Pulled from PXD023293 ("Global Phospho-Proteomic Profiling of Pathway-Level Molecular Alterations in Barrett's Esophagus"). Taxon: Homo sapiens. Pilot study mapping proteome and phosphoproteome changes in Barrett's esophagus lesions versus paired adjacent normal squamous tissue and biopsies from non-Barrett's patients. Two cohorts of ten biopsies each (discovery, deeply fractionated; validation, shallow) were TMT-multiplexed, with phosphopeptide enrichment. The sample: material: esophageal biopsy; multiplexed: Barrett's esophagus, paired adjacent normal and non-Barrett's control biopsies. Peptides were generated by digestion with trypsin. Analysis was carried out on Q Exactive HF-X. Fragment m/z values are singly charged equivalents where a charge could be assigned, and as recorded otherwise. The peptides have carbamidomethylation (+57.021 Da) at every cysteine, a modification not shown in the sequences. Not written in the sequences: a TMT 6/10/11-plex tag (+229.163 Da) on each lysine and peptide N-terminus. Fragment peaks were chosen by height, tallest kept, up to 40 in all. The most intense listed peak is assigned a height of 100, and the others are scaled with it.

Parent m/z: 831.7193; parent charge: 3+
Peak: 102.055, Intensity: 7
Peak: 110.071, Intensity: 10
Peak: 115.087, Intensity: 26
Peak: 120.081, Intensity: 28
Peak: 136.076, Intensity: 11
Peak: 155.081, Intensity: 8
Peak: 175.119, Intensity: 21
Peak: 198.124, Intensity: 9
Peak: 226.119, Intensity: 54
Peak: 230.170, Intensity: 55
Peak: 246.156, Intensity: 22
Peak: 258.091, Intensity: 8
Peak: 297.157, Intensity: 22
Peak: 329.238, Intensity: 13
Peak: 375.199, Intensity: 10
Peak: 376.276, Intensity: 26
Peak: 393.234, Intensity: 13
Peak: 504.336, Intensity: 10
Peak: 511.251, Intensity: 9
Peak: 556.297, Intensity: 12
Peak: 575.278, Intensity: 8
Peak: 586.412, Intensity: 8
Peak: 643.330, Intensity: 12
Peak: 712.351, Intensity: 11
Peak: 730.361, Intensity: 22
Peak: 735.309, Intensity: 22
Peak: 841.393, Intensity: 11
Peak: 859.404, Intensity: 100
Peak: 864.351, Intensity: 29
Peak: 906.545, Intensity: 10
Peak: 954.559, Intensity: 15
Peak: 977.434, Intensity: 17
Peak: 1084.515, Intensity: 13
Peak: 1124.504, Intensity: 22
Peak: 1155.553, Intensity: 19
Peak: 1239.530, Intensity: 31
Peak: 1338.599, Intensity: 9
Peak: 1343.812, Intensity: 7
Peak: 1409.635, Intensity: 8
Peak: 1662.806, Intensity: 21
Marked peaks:
* 175.119 = y1+
* 246.156 = y2+
* 375.199 = y3+
* 575.278 = y5+
* 735.309 = y6+
* 864.351 = y7+
* 977.434 = y8+
* 1124.504 = y9+
* 1239.530 = y10+
* 1338.599 = y11+
* 1409.635 = y12+
* 393.234 = b1+
* 556.297 = b2+
* 643.330 = b3+
* 730.361 = b4+
* 859.404 = b5+
* 1084.515 = b7+
* 1155.553 = b8+
* 712.351 = b4-H2O+
* 841.393 = b5-H2O+
* 198.124 = internal-PQ-CO
* 226.119 = internal-PQ
* 297.157 = internal-PQA
* 511.251 = internal-PQAVD
* 102.055 = immonium E
* 120.081 = immonium F
* 136.076 = immonium Y
* 230.170 = tag ion
Sequences that fit:
1) YYSSEPQAVDFLECAEEAR, 99%
Modified residues: only the fixed ones; Formula: C106[13C]4H162N25[15N]O38S; Calculated monoisotopic mass: 2492.1369 Da; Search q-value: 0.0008; Protein match: Plasminogen activator inhibitor 2 (SERPINB2, P05120); Residues: 148-166